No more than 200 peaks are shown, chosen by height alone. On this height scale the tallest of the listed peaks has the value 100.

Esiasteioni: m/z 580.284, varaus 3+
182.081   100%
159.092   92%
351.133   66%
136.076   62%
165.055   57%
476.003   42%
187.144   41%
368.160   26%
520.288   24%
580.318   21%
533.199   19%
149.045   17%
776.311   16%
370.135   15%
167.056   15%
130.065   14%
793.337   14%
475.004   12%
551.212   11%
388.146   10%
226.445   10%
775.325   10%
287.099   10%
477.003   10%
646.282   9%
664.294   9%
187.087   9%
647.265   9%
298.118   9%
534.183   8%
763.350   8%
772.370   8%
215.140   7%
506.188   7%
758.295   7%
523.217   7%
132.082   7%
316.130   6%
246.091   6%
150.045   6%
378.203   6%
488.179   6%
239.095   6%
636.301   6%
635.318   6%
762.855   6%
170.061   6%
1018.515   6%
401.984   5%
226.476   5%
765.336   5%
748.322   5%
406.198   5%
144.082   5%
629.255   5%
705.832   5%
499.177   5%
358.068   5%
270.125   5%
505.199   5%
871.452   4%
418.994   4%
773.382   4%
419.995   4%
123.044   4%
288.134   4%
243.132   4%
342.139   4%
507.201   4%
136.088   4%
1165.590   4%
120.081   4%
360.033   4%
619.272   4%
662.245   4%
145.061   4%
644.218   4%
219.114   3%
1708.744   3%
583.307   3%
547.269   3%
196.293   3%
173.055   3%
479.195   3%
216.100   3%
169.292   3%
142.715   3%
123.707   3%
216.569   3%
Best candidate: TLNMNFFVHDPFTR
Chance of being right: 90%
Runners-up: -
Modifications: none
Formula: C80H115N21O21S
Theoretical neutral mass: 1737.8297 Da
Matched intensity: 12%
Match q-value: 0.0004
Stretches of unproven order: T1-L2, M4-N5, P11-R14
Ions assigned: 520.288 = y4; 635.318 = y5; 772.370 = y6; 871.452 = y7; 1018.515 = y8; 1165.590 = y9; 705.832 = y11(2+); 762.855 = y12(2+); 215.140 = b2; 187.144 = a2; 120.081 = imm F; 763.350 = y12(2+) M+1

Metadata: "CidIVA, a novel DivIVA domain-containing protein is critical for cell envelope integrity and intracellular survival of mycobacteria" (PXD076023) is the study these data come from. The protein sample was treated with trypsin for digestion. Instrument used: orbitrap. Fragmentation used: HCD.